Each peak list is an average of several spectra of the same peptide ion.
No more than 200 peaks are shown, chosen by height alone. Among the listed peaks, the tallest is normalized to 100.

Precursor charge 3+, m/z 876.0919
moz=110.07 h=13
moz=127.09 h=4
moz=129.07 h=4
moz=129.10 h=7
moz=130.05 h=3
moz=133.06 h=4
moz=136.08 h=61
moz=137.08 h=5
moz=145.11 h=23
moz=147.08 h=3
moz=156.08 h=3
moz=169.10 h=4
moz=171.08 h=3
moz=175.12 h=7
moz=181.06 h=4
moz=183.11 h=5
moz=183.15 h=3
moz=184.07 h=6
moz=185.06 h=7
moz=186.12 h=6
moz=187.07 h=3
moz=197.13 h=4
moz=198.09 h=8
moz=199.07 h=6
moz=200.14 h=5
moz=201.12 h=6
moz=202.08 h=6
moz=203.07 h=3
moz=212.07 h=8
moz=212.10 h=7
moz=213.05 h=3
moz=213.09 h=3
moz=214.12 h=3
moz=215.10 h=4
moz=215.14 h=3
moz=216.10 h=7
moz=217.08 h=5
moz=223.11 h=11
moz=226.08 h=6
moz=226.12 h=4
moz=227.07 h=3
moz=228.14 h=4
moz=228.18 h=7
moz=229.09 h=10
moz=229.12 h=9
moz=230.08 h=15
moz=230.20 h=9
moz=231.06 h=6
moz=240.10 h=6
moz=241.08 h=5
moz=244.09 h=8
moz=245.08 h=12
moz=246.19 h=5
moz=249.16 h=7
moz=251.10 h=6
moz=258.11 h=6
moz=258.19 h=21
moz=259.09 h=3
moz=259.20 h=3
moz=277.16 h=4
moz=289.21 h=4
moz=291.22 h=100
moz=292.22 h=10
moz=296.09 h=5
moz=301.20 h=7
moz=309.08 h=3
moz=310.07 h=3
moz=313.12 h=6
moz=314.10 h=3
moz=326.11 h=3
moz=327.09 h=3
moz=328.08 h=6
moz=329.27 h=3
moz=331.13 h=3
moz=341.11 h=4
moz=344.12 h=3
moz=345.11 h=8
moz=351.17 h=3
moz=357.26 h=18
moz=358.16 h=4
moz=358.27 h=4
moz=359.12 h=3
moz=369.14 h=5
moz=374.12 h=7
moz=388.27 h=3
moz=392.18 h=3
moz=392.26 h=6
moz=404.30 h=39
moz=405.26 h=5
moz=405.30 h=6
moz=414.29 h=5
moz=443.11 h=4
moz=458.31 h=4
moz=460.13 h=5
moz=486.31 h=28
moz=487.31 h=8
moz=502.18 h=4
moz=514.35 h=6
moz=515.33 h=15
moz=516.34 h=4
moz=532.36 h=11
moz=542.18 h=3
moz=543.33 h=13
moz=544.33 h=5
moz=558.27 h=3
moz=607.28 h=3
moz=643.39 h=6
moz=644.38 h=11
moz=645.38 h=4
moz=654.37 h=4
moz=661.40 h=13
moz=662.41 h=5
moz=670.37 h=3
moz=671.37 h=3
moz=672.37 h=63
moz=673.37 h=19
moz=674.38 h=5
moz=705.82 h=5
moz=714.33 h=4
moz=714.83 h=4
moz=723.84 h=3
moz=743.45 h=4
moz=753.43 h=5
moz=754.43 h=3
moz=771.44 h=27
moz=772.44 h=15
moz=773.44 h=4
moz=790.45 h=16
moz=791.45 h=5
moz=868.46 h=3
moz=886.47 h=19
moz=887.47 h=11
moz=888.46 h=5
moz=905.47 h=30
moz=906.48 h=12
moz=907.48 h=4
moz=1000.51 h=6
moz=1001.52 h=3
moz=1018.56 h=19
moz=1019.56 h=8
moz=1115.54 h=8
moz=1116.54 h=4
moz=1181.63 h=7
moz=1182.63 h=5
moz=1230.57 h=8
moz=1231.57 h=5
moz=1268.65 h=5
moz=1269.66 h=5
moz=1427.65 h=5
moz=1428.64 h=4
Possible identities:
#1 [iTRAQ4plex]-LVEGEVDNDDQSYLDEEQIK[iTRAQ4plex]	secure, 99%
PTMs: an iTRAQ 4-plex tag on the N-terminus and an iTRAQ 4-plex tag on K20
Matched intensity: 79%
Cleavages seen: 19 of 19
From protein: Ferredoxin, apicoplast (FD, Q8IED5)
Position in protein: 147-166
Protein's organism: Plasmodium falciparum
Order taken from the database: none
Identified fragments: 136.08: imm(Y); 137.08: imm(Y) isotope; 145.11: whole tag; 187.07: int(EG); 198.09: int(QS-H2O); 201.12: int(VE-CO); 202.08: int(DN-CO); 203.07: int(DD-CO); 215.10: int(VD); 216.10: int(QS); 217.08: int(DE-CO); 223.11: int(SY-CO); 227.07: int(DE-H2O); 229.12: int(VE); 230.08: int(DN); 230.20: a1; 231.06: int(DD); 240.10: int(EQ-H2O); 241.08: int(EE-H2O); 244.09: int(DQ); 245.08: int(DE); 249.16: int(YL-CO); 251.10: int(SY); 258.11: int(EQ); 258.19: b1; 259.09: int(EE); 259.20: b1 isotope; 277.16: int(YL); 291.22: y1; 292.22: y1 isotope; 313.12: int(DQS-H2O); 329.27: a2; 331.13: int(DQS); 345.11: int(DND); 357.26: b2; 358.16: int(LDE); 358.27: b2 isotope; 359.12: int(DDQ); 374.12: int(DEE); 392.18: int(YLD); 404.30: y2; 405.30: y2 isotope; 458.31: a3; 460.13: int(DNDD); 486.31: b3; 487.31: b3 isotope; 502.18: int(DEEQ); 514.35: y3-H2O; 515.33: y3-NH3; 516.34: y3-NH3 isotope; 532.36: y3; 543.33: b4; 544.33: b4 isotope; 643.39: y4-H2O; 644.38: y4-NH3; 645.38: y4-NH3 isotope; 654.37: b5-H2O; 661.40: y4; 662.41: y4 isotope; 672.37: b5; 673.37: b5 isotope; 674.38: b5 2nd isotope; 714.33: y17+++; 743.45: a6; 753.43: b6-H2O; 754.43: b6-H2O isotope; 771.44: b6; 772.44: b6 isotope; 773.44: b6 2nd isotope; 790.45: y5; 791.45: y5 isotope; 868.46: b7-H2O; 886.47: b7; 887.47: b7 isotope; 888.46: b7 2nd isotope; 905.47: y6; 906.48: y6 isotope; 907.48: y6 2nd isotope; 1000.51: b8; 1001.52: b8 isotope; 1018.56: y7; 1019.56: y7 isotope; 1115.54: b9; 1116.54: b9 isotope; 1181.63: y8; 1182.63: y8 isotope; 1230.57: b10; 1231.57: b10 isotope; 1268.65: y9; 1269.66: y9 isotope; 1427.65: b12-H2O; 1428.64: b12-H2O isotope

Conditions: Organism(s): Plasmodium falciparum. Peptide fragmentation: HCD.